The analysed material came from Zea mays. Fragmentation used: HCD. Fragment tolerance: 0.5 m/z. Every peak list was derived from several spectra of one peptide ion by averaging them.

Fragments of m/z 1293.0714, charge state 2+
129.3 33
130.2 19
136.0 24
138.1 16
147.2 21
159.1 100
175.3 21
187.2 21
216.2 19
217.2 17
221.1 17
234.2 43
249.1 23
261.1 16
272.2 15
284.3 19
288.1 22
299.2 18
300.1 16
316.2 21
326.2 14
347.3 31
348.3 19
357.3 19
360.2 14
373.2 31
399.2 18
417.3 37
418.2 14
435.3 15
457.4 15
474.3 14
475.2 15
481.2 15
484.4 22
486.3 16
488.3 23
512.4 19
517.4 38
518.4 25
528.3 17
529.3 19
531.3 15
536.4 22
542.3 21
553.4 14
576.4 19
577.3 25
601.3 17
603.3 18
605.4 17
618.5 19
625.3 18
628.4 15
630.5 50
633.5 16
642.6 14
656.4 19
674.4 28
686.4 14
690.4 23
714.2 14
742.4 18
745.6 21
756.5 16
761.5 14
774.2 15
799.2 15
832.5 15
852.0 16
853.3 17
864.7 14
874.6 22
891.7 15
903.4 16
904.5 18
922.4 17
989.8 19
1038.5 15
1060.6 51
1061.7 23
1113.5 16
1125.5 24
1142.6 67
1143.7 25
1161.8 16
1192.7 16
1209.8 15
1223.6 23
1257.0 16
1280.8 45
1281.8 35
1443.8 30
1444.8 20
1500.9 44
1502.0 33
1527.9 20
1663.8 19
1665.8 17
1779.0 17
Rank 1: FTWEGADDYGYGYADEDLGLISK (confidence 0.99)
Elemental formula: C118H161N25O41
Matched intensity: 49%
Order not fixed by the main ion series: F1-T2, E4-D7, G19-L20
Assignments: 159.1 -> immonium W | 1142.6 -> b_10 | 1060.6 -> y_10 | 630.5 -> y_6 | 1280.8 -> y_12 | 1500.9 -> y_14 | 234.2 -> y_2 | 517.4 -> y_5 | 417.3 -> b_3-H2O | 1281.8 -> y_12+i | 129.3 -> y_1-H2O | 1502.0 -> y_14+i | 347.3 -> y_3 | 1443.8 -> y_13 | 674.4 -> b_6-H2O | 1143.7 -> b_10+i | 136.0 -> immonium Y | 1223.6 -> y_11 | 1061.7 -> y_10+i | 249.1 -> b_2 | 536.4 -> a_4 | 874.6 -> y_8 | 745.6 -> y_7 | 147.2 -> y_1 | 1444.8 -> y_13+i | 1663.8 -> y_15 | 216.2 -> y_2-H2O | 989.8 -> y_9 | 603.3 -> b_5-H2O | 904.5 -> b_8-H2O | 1779.0 -> y_16 | 221.1 -> a_2 | 922.4 -> b_8 | 435.3 -> b_3 | 832.5 -> y_15²⁺ | 418.2 -> b_3-H2O+i